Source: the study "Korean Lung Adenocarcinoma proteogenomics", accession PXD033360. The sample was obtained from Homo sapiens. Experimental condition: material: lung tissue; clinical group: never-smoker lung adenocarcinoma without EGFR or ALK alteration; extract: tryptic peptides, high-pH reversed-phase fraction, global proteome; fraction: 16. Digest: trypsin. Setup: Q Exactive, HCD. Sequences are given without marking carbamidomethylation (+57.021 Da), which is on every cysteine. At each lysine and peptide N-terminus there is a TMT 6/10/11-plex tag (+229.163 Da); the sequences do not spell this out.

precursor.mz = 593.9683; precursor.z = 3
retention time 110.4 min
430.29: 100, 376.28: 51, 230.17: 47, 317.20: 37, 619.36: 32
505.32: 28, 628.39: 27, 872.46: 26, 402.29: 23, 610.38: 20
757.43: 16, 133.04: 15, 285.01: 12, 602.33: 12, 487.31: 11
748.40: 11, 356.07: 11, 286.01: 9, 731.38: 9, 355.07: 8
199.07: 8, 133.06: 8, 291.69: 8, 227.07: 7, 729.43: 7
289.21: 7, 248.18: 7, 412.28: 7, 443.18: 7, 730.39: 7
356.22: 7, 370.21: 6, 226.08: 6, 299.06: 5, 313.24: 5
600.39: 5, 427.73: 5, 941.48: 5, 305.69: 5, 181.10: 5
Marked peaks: [(133.04, "Imm-C(cam)"), (230.17, "tag ion"), (289.21, "a1"), (317.20, "b1"), (376.28, "y1"), (402.29, "a2"), (412.28, "b2-H2O"), (430.29, "b2"), (443.18, "int PTED"), (487.31, "y2-H2O"), (505.32, "y2"), (600.39, "a4"), (602.33, "y3-NH3"), (610.38, "b4-H2O"), (619.36, "y3"), (628.39, "b4"), (729.43, "a5"), (730.39, "y4-H2O"), (731.38, "y4-NH3"), (748.40, "y4"), (757.43, "b5"), (872.46, "b6")]
Putative peptide: SLPTEDCENEK
Estimated confidence: very high, 99%
Modifications: only the fixed ones
Theoretical neutral mass: 1778.8762 Da
Mass error: +3.8 ppm
Bonds covered: 9 of 10
Protein's organism: Homo sapiens
Precursor neutral mass: 1778.883 Da